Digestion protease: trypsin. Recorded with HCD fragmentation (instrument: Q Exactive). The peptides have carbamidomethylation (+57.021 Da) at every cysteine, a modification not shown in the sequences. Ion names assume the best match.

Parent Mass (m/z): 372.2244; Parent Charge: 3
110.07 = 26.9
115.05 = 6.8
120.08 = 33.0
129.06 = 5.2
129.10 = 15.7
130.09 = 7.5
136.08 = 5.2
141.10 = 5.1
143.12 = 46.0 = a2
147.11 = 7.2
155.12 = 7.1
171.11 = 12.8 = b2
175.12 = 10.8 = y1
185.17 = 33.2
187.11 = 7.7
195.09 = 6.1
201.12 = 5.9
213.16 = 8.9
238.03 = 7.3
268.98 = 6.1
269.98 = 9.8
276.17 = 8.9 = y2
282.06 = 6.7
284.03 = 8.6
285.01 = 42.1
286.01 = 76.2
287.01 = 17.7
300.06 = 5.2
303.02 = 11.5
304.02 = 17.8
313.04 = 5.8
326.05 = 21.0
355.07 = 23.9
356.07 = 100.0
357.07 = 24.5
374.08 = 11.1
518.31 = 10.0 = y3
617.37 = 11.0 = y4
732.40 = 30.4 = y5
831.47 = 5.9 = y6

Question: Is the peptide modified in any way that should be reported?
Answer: Modified: yes (a diglycine remnant of ubiquitin on K7).

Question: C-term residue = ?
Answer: R, arginine.

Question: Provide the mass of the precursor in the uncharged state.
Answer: Take the m/z, subtract 1.00728, multiply what remains by 3, and you get 1113.651 Da.

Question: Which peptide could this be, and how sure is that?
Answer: AVIVDVK[GG]TR
Match confidence: 0.99